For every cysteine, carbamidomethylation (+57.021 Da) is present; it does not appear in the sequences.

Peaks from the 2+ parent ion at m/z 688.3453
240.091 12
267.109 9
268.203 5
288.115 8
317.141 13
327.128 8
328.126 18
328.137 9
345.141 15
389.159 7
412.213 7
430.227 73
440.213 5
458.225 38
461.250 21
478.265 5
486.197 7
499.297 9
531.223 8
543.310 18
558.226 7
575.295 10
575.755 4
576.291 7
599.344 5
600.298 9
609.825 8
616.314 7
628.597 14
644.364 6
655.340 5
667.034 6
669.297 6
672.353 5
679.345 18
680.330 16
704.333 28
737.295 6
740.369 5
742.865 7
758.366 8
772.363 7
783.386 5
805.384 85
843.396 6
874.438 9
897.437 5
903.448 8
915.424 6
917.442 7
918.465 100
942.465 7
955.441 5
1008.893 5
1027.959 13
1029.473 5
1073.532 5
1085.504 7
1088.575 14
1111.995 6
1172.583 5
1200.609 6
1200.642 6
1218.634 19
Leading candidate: SAEGILTENWQK (confident)
Chemical formula: C60H94N16O21
Calculated monoisotopic mass: 1374.6779 Da
Intensity explained: 57%
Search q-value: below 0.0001
Taxon: Flavobacterium johnsoniae
Precursor neutral mass: 1374.676 Da
Stretches of unproven order: S1-E3, W10-K12
Assigned peaks:
240.091 12 unassigned
267.109 9 unassigned
268.203 5 unassigned
288.115 8 b3+
317.141 13 unassigned
327.128 8 b4-H2O+
328.126 18 unassigned
328.137 9 unassigned
345.141 15 b4+
389.159 7 unassigned
412.213 7 unassigned
430.227 73 a5+
440.213 5 b5-H2O+
458.225 38 b5+
461.250 21 y3+
478.265 5 unassigned
486.197 7 unassigned
499.297 9 unassigned
531.223 8 unassigned
543.310 18 unassigned
558.226 7 internal-ENWQ
575.295 10 y4+
575.755 4 unassigned
576.291 7 unassigned
599.344 5 unassigned
600.298 9 y10-H2O++
609.825 8 unassigned
616.314 7 unassigned
628.597 14 unassigned
644.364 6 a7+
655.340 5 unassigned
667.034 6 unassigned
669.297 6 unassigned
672.353 5 b7+
679.345 18 p-H2O++
680.330 16 unassigned
704.333 28 y5+
737.295 6 unassigned
740.369 5 unassigned
742.865 7 unassigned
758.366 8 unassigned
772.363 7 unassigned
783.386 5 b8-H2O+
805.384 85 y6+
843.396 6 unassigned
874.438 9 unassigned
897.437 5 b9-H2O+
903.448 8 unassigned
915.424 6 b9+
917.442 7 unassigned
918.465 100 y7+
942.465 7 unassigned
955.441 5 unassigned
1008.893 5 unassigned
1027.959 13 unassigned
1029.473 5 unassigned
1073.532 5 unassigned
1085.504 7 unassigned
1088.575 14 y9+
1111.995 6 unassigned
1172.583 5 unassigned
1200.609 6 unassigned
1200.642 6 unassigned
1218.634 19 unassigned

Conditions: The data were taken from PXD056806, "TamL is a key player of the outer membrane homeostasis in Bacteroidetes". Species sampled: Flavobacterium johnsoniae. Conditions of this sample: medium: CYE medium. The peptides result from digestion with trypsin. The peptides were measured on timsTOF Pro.